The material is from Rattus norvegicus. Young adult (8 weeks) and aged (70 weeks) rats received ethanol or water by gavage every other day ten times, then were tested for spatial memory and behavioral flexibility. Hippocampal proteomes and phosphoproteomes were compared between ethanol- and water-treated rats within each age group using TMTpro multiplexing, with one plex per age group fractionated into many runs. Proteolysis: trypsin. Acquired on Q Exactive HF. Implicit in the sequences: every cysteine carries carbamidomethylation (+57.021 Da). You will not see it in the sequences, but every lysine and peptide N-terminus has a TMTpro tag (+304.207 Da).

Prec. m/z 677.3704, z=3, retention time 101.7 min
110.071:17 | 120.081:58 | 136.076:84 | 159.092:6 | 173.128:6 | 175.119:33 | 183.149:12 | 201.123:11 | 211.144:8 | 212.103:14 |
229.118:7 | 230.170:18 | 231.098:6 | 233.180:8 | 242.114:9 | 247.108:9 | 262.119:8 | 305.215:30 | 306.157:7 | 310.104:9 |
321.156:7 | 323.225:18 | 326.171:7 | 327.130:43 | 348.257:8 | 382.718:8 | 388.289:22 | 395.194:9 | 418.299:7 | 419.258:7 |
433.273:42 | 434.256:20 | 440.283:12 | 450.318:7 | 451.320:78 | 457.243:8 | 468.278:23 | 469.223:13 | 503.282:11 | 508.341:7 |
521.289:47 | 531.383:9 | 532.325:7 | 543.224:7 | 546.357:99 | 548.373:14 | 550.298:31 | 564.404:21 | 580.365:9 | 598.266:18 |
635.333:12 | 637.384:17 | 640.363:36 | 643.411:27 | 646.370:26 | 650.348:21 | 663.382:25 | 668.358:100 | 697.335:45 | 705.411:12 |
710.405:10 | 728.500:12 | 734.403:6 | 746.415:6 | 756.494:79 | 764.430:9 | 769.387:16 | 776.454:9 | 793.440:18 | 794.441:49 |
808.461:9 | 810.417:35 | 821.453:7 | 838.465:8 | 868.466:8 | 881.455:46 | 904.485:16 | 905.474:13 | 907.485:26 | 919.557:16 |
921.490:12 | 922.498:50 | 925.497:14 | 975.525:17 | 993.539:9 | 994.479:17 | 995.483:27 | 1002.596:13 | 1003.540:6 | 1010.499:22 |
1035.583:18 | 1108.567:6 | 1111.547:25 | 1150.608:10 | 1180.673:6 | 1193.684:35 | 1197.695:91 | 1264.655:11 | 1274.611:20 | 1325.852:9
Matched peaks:
| m/z | ion |
|---|---|
| 175.119 | y1 +R |
| 469.223 | y3 +MY |
| 598.266 | y4 +E |
| 697.335 | y5 +V |
| 810.417 | y6 +I |
| 881.455 | y7 +A |
| 1010.499 | y8 +E |
| 1111.547 | y9 +T |
| 1274.611 | y10 +Y |
| 433.273 | b1 +Q |
| 546.357 | b2 +L |
| 643.411 | b3 +P |
| 756.494 | b4 +I |
| 919.557 | b5 +Y |
| 321.156 | y2-NH3 |
| 1002.596 | b6-H2O |
| 728.500 | a4 |
| 136.076 | imm Y |
| 305.215 | tag ion |
Likeliest peptide: QLPIYTEAIVEMYR
ID confidence: 99%
Mods: only the fixed ones; Chemical formula: C87[13C]7H149N19[15N]2O26S; Calculated mass: 2029.0879 Da; Precursor mass error: +0.7 ppm; Matched intensity: 32%; Cleavages seen: 12 of 13; From protein: Myosin heavy chain 14 (Myh14, A0A8I6A9A3); Taxon: Rattus norvegicus; Neutral mass: 2029.089 Da
Probable co-eluting peptide: ESFPNDLQFNILMR/3 at m/z 676.69, with y2 306.157, b2 521.289, y4 532.325, y5 646.370, b3 668.358, y6 793.440, b6 994.479